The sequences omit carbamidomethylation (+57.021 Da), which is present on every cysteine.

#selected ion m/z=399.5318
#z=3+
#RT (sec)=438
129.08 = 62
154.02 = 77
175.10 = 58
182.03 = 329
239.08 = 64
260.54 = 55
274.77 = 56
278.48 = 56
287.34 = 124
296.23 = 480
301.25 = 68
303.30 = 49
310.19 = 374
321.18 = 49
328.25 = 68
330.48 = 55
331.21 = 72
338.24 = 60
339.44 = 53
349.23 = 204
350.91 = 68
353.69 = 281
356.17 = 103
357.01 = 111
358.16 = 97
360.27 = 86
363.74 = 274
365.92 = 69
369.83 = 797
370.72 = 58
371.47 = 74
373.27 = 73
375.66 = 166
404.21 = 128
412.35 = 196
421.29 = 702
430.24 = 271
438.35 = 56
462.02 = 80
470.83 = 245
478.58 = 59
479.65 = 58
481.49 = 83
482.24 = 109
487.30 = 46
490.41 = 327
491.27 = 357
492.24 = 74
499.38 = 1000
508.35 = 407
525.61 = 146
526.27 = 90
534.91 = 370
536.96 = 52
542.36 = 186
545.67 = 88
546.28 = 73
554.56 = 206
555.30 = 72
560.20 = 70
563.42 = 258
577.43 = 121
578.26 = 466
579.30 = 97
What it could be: unidentified

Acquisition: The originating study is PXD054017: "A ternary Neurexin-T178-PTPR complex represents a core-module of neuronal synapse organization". Species listed for the study: Mus musculus and Rattus norvegicus. The protease used was trypsin. For these spectra the fragmentation method was CID. Fragment tolerance: 0.5 m/z.